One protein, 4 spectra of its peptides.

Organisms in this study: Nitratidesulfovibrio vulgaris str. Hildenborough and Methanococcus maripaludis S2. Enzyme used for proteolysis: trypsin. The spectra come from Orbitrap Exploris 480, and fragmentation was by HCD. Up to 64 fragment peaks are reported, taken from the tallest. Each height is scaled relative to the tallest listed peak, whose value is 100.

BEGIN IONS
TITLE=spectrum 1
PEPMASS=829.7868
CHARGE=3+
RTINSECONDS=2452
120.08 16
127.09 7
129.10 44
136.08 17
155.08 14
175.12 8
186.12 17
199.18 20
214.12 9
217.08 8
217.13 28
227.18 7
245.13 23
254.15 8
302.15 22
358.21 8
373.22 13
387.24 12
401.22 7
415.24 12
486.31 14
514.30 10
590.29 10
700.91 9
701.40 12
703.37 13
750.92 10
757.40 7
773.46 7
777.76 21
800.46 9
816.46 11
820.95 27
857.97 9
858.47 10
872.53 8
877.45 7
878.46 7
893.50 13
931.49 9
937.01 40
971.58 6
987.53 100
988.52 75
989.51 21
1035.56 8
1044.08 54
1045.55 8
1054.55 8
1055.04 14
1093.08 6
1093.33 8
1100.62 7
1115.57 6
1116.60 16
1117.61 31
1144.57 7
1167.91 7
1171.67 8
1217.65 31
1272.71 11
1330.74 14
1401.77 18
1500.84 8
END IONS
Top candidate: VGPFLTSADVVAITKGDIISQAER
Chance of being right: 0.99
Competing matches: nothing close
Fragment annotation: 175.12 y1, 590.29 y5, 703.37 y6, 816.46 y7, 931.49 y8, 988.52 y9, 1116.60 y10, 1217.65 y11, 1330.74 y12, 1401.77 y13, 701.40 y13 2+, 1500.84 y14, 750.92 y14 2+, 800.46 y15 2+, 857.97 y16 2+, 893.50 y17 2+, 937.01 y18 2+, 1044.08 y20 2+, 1117.61 y21 2+, 777.76 y22 3+, 254.15 b3, 401.22 b4, 514.30 b5, 1035.56 y20-NH3 2+, 129.10 a2, 373.22 a4, 486.31 a5, 127.09 GP-CO internal, 155.08 GP internal, 186.12 KG internal, 199.18 II-CO internal, 217.13 PF-CO internal, 227.18 II internal, 245.13 PF internal, 302.15 GPF internal, 358.21 PFL internal, 415.24 GPFL internal, 120.08 F immonium

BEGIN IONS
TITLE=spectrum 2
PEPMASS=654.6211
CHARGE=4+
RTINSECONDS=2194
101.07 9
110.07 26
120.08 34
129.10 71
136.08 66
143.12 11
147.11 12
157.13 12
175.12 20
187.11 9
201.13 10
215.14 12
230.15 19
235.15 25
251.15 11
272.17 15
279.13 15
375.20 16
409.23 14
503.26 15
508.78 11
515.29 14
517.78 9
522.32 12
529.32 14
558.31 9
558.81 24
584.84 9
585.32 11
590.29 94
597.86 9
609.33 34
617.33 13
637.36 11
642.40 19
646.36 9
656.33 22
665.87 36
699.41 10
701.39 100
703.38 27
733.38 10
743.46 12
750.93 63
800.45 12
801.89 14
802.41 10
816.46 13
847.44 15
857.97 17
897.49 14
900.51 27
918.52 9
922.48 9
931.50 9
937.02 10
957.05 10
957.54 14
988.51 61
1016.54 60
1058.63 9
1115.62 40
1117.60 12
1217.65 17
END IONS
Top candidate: KVGPFLTSADVVAITKGDIISQAER
Chance of being right: 0.99
Competing matches: nothing close
Fragment annotation: 175.12 y1, 375.20 y3, 503.26 y4, 590.29 y5, 703.38 y6, 816.46 y7, 988.51 y9, 558.81 y10 2+, 1217.65 y11, 609.33 y11 2+, 665.87 y12 2+, 701.39 y13 2+, 750.93 y14 2+, 800.45 y15 2+, 857.97 y16 2+, 937.02 y18 2+, 1117.60 y21 2+, 529.32 b5, 642.40 b6, 1016.54 b10, 508.78 b10 2+, 1115.62 b11, 558.31 b11 2+, 900.51 b18 2+, 957.05 b19 2+, 201.13 IS internal, 215.14 LT internal, 230.15 TK internal, 617.33 PFLTSA internal, 101.07 Q immonium, 120.08 F immonium

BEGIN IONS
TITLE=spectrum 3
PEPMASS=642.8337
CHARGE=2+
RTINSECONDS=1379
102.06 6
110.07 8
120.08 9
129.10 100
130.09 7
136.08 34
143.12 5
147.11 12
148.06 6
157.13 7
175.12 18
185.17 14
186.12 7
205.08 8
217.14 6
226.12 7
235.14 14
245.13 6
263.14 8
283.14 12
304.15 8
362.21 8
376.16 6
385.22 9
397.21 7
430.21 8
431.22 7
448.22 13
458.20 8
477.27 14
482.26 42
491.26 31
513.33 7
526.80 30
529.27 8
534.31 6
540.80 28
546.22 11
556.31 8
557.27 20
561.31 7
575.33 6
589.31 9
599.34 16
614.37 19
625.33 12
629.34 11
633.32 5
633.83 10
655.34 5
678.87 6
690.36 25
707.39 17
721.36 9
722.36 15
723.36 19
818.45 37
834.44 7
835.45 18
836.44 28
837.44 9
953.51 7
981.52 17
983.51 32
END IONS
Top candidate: RIDGFTKYVGE
Chance of being right: 0.99
Competing matches: nothing close
Fragment annotation: 148.06 y1, 205.08 y2, 304.15 y3, 385.22 b3, 589.31 b5, 690.36 b6, 818.45 b7, 981.52 b8, 491.26 b8 2+, 540.80 b9 2+, 482.26 b8-H2O 2+, 561.31 a5, 633.83 prec-H2O 2+, 102.06 E immonium, 120.08 F immonium, 136.08 Y immonium

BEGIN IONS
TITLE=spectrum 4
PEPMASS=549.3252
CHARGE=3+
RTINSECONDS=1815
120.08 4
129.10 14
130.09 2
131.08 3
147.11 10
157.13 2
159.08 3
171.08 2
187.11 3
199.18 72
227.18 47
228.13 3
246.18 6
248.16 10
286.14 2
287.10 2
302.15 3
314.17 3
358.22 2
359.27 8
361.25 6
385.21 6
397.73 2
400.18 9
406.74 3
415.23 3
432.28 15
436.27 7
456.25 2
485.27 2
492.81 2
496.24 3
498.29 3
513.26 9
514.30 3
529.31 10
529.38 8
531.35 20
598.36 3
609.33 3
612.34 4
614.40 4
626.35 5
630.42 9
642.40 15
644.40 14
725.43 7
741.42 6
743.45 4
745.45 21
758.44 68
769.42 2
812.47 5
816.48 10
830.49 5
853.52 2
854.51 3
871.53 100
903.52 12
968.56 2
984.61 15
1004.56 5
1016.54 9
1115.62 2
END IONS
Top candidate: KVGPFLTSADVVAITK
Chance of being right: 0.99
Competing matches: nothing close
Fragment annotation: 147.11 y1, 248.16 y2, 361.25 y3, 432.28 y4, 531.35 y5, 630.42 y6, 745.45 y7, 816.48 y8, 903.52 y9, 1004.56 y10, 529.31 b5, 642.40 b6, 743.45 b7, 830.49 b8, 1016.54 b10, 1115.62 b11, 129.10 y1-H2O, 130.09 y1-NH3, 812.47 b8-H2O, 406.74 b8-H2O 2+, 741.42 b15-H2O 2+, 614.40 a6, 286.14 ADV internal, 302.15 GPF internal, 314.17 DVV internal, 385.21 ADVV internal, 415.23 GPFL internal, 120.08 F immonium
Likely also present: LLINDGIIVK, charge 2, m/z 549.35; its peaks: 227.18 b2, 246.18 y2, 359.27 y3, 626.35 b6, 644.40 y6, 758.44 y7, 871.53 y8, 984.61 y9

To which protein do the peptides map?
ATP binding putative nickel incorporation protein (MMP0271, Q6M0J9, Methanococcus maripaludis).

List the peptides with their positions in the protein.
KVGPFLTSADVVAITK (121-136), KVGPFLTSADVVAITKGDIISQAER (121-145), VGPFLTSADVVAITKGDIISQAER (122-145), RIDGFTKYVGE (222-232).

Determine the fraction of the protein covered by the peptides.
36 of 232 residues (16%).